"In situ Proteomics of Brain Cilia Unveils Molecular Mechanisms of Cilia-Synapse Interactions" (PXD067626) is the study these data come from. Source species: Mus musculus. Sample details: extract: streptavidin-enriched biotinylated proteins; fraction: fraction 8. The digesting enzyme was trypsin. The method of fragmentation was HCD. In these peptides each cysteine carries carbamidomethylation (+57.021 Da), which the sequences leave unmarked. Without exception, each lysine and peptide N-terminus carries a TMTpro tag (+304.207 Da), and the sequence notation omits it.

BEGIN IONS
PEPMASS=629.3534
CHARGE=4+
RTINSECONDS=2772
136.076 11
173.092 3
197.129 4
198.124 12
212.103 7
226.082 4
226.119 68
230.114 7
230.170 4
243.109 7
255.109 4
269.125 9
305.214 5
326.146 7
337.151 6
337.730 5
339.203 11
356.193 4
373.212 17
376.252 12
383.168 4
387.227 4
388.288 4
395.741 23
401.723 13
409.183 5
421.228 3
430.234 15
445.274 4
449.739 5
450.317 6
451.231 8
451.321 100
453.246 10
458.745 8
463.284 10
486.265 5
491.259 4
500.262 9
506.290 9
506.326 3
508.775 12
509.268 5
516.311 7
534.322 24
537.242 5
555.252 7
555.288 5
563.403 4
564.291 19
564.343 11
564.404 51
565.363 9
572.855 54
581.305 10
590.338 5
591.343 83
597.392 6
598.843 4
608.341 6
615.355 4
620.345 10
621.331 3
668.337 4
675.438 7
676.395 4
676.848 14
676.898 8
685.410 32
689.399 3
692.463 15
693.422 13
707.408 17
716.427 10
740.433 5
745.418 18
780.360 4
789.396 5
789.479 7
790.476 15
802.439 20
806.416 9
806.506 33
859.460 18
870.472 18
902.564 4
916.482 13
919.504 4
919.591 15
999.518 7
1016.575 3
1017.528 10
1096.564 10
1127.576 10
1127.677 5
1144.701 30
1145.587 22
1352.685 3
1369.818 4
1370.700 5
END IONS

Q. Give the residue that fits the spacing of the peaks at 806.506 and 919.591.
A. A residue mass of 113.084, that of leucine or isoleucine (L/I), matches the observed gap of 113.085.

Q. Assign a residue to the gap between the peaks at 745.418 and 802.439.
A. The match is glycine (G): gap 57.021, residue mass 57.021.

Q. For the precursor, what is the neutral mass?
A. Evaluating 4 × (m/z − 1.00728) gives 2513.384 Da.

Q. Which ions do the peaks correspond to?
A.
198.124 int QP-CO
212.103 int GPG
226.119 int QP
230.114 int TQ
243.109 int NQ
269.125 int GPGG
305.214 intact tag
326.146 int PGGGG
339.203 int PQL
356.193 int QLN
376.252 b1
445.274 b2-H2O
451.231 int QPQP
451.321 y1
453.246 int PQLN
463.284 b2
506.326 a3
516.311 b3-H2O
534.322 b3
564.343 y7-NH3++
564.404 y2
572.855 y7++
581.305 int PQLNQ
591.343 b4
675.438 y3-NH3
676.898 y9-NH3++
685.410 y9++
692.463 y3
745.418 b6
789.479 y4-NH3
802.439 b7
806.506 y4
859.460 b8
902.564 y5-NH3
916.482 b9
919.591 y5
999.518 b10-H2O
1017.528 b10
1127.576 b11-H2O
1127.677 y7-NH3
1144.701 y7
1145.587 b11
1352.685 b13-H2O
1369.818 y9
1370.700 b13

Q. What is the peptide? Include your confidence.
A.
* ASAGPGGGGTQPQPQLNQLK [confident, 99%]

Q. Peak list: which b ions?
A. b1, b2, b3, b4, b6, b7, b8, b9, b10, b11 and b13.